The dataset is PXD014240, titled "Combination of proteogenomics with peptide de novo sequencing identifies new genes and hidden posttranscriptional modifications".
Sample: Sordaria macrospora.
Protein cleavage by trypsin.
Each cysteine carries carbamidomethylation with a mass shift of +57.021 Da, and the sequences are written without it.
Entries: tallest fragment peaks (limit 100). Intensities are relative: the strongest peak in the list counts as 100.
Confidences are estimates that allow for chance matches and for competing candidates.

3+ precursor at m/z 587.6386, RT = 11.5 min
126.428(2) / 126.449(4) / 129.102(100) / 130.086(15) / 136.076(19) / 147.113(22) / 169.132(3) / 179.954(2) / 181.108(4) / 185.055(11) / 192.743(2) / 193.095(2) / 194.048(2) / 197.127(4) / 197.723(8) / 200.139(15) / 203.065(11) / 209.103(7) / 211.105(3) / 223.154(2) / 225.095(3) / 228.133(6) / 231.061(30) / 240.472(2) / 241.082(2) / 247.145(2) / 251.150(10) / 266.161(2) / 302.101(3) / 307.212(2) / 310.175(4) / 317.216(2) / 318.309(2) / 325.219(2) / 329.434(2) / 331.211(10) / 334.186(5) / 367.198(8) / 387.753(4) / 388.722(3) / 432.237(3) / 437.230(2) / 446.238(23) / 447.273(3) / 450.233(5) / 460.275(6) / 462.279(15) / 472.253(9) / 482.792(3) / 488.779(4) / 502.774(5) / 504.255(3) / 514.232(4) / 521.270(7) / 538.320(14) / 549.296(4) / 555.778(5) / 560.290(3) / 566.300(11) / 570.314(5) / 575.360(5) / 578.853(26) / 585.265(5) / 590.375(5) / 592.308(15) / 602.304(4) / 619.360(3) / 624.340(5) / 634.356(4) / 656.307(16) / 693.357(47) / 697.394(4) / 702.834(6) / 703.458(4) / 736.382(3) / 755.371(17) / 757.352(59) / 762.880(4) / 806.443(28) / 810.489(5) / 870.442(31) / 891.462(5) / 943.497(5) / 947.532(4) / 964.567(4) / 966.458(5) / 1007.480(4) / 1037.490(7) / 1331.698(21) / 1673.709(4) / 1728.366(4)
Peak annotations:
| m/z | ion |
|---|---|
| 147.113 | y1+ |
| 310.175 | y2+ |
| 367.198 | y3+ |
| 514.232 | y4+ |
| 585.265 | y5+ |
| 656.307 | y6+ |
| 757.352 | y7+ |
| 870.442 | y8+ |
| 1007.480 | y9+ |
| 504.255 | y9++ |
| 602.304 | y11++ |
| 1331.698 | y12+ |
| 549.296 | y15+++ |
| 231.061 | b2+ |
| 302.101 | b3+ |
| 891.462 | b8+ |
| 446.238 | b8++ |
| 502.774 | b9++ |
| 624.340 | b12++ |
| 129.102 | y1-H2O+ |
| 130.086 | y1-NH3+ |
| 450.233 | y4-CH4SO+ |
| 521.270 | y5-CH4SO+ |
| 592.308 | y6-CH4SO+ |
| 693.357 | y7-CH4SO+ |
| 806.443 | y8-CH4SO+ |
| 943.497 | y9-CH4SO+ |
| 472.253 | y9-CH4SO++ |
| 570.314 | y11-CH4SO++ |
| 437.230 | b8-H2O++ |
| 203.065 | a2+ |
| 334.186 | internal PVH |
| 447.273 | internal PVHL |
| 462.279 | internal KPVH |
| 619.360 | internal PVHLTA |
| 136.076 | imm. Y |
Likeliest peptide: DDAKKPVHLTAAM[+15.9949]GYK
Conf.: confident
Modifications: oxidation on M13
Elemental formula: C77H125N21O24S
Monoisotopic mass: 1759.8927 Da
Precursor mass error: +0.7 ppm
Source protein: Large ribosomal subunit protein uL3 (SMACR_04198, A0A8S8ZHN6)
Protein's organism: Sordaria macrospora
Observed mass: 1759.894 Da